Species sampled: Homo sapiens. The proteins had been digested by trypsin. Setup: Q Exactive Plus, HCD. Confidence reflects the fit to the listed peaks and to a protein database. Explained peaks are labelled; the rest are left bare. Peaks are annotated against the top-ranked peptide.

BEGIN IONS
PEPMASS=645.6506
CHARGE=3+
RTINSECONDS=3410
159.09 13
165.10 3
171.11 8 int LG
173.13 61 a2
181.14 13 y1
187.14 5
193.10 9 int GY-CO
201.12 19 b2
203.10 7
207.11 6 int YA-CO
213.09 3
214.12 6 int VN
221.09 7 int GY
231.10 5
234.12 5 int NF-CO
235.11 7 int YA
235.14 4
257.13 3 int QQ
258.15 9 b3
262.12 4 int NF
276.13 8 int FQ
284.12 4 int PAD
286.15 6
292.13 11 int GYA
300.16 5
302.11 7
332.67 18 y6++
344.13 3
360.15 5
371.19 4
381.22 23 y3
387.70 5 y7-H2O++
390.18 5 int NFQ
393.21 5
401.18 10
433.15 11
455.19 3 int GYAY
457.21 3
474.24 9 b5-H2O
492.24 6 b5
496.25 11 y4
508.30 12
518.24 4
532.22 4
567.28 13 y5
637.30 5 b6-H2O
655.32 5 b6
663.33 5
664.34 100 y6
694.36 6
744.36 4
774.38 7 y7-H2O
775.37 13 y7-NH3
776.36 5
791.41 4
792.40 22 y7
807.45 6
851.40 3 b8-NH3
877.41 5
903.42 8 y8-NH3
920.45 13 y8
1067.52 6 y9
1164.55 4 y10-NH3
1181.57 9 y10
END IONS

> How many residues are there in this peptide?
17 residues in total.

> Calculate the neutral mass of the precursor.
Mass (neutral) 1933.930 Da, computed as (m/z − 1.00728) × 3.

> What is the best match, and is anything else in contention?
SLGYAYVNFQQPADAER(+6) [99%]

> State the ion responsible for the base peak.
m/z 664.34 represents y6, namely the last 6 residues (PADAER), charge 1+.